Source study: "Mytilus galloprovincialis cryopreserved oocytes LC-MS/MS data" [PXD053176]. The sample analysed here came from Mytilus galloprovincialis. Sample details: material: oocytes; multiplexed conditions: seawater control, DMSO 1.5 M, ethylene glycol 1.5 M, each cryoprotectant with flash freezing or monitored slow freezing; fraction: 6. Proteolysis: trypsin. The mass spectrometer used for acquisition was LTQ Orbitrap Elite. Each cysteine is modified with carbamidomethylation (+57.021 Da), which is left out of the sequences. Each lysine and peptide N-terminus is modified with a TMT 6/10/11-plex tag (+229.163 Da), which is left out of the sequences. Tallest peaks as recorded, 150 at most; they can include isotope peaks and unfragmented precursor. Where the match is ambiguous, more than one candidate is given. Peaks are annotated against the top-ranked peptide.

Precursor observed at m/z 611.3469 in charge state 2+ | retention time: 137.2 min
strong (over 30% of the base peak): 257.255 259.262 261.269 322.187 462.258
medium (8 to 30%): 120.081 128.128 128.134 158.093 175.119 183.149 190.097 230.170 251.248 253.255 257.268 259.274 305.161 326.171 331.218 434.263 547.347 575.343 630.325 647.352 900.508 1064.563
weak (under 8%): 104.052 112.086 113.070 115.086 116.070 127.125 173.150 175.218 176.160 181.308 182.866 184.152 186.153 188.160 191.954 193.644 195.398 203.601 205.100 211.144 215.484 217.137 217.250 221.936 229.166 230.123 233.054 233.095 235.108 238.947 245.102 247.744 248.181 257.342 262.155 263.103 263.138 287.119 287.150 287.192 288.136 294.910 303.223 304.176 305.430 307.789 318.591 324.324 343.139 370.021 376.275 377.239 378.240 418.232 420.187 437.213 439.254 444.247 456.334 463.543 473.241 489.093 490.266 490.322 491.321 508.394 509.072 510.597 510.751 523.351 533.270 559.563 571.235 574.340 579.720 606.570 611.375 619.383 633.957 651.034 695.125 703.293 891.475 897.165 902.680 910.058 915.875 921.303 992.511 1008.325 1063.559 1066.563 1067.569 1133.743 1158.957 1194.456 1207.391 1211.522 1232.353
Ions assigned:
M immonium 104.052
R-NH3 immonium 112.086
F immonium 120.081
tag reporter 127.125
tag reporter 128.128
tag reporter 128.134
y1-NH3 158.093
y1 175.119
internal-IP-CO 183.149
internal-IP-CO isotope 184.152
internal-IP 211.144
cleaved tag 230.170
internal-DF-CO 235.108
internal-DF 263.103
a1 303.223
y2-H2O 304.176
y2-NH3 305.161
y2 322.187
internal-PLD 326.171
b1 331.218
y3-NH3 420.187
a2 434.263
y3 437.213
internal-IPLD 439.254
b2-H2O 444.247
b2 462.258
internal-PLDF 473.241
y4-NH3 533.270
a3 547.347
b3 575.343
y5-NH3 630.325
y5 647.352
y7 891.475
b6 900.508
Possible identities:
1) TMIPLDFR [very high, 98%]
Mods: only the fixed ones; Formula: C53[13C]4H93N12[15N]O14S; Mass error: +0.2 ppm; Intensity explained: 57%; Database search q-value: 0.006; Measured neutral mass: 1220.679 Da; Order not shown by the fragments: P4-L5